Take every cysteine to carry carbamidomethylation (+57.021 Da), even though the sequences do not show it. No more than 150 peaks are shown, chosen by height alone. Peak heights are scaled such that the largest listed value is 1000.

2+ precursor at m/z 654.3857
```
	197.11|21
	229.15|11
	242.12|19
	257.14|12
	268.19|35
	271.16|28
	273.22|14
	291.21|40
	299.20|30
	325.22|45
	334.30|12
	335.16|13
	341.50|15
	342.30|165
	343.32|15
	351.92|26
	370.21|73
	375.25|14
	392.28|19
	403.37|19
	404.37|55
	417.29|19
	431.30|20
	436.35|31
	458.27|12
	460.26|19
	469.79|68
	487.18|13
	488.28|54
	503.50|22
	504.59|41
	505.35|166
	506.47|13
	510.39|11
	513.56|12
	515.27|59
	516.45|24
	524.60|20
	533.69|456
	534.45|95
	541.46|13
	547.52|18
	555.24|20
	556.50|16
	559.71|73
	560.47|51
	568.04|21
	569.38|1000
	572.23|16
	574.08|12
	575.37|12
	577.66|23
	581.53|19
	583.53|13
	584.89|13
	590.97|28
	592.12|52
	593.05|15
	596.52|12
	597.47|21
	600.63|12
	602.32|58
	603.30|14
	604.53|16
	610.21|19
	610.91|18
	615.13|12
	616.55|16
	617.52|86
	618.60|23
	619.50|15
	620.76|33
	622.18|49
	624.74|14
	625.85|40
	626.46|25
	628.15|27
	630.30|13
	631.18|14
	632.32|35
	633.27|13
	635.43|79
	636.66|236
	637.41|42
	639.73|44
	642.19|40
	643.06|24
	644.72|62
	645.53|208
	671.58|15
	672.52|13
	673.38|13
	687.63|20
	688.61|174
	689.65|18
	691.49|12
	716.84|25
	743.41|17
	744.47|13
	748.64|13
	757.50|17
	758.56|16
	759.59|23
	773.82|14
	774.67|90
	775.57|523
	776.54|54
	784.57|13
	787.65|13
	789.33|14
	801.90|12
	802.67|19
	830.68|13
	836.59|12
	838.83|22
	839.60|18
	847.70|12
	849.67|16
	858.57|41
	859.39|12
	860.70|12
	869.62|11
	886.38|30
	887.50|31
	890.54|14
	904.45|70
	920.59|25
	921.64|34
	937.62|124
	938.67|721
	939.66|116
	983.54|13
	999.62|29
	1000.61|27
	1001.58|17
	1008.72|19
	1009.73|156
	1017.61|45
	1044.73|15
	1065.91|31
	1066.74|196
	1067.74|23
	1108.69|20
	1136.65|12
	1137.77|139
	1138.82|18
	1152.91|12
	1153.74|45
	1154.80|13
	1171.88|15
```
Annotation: 404.37 -> y3+, 503.50 -> y4+, 617.52 -> y5+, 688.61 -> y6+, 775.57 -> y7+, 938.67 -> y8+, 1009.73 -> y9+, 1066.74 -> y10+, 533.69 -> y10++, 1137.77 -> y11+, 569.38 -> y11++, 299.20 -> b4+, 370.21 -> b5+, 904.45 -> b10+, 1017.61 -> b11+, 1153.74 -> b12+, 920.59 -> y8-H2O+, 921.64 -> y8-NH3+, 515.27 -> b6-H2O+, 602.32 -> b7-H2O+, 887.50 -> b10-NH3+, 999.62 -> b11-H2O+, 342.30 -> a5+, 505.35 -> a6+ or y9++, 645.53 -> p-H2O++, 516.45 -> b6-H2O+ 13C, 603.30 -> b7-H2O+ 13C, 618.60 -> y5+ 13C, 689.65 -> y6+ 13C, 776.54 -> y7+ 13C, 939.66 -> y8+ 13C, 1067.74 -> y10+ 13C, 1138.82 -> y11+ 13C, 1154.80 -> b12+ 13C
Sequences that fit:
1. GLAGAYSANVLK(+8)K(+8)	secure
Molecular formula: C46[13C]12H98N12[15N]4O17 | Intensity explained: 62% | Measured neutral mass: 1306.757 Da | Order not shown by the fragments: G1-L2

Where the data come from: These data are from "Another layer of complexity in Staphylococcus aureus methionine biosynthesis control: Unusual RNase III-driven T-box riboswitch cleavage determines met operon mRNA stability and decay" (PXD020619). The sample was obtained from Staphylococcus aureus subsp. aureus str. Newman. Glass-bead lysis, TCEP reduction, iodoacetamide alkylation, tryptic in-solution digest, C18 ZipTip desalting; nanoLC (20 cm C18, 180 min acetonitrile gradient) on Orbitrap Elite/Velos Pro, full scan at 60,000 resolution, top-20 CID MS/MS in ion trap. The peptides come from proteins digested with trypsin. Fragmentation = CID. Fragment tolerance: 0.5 m/z.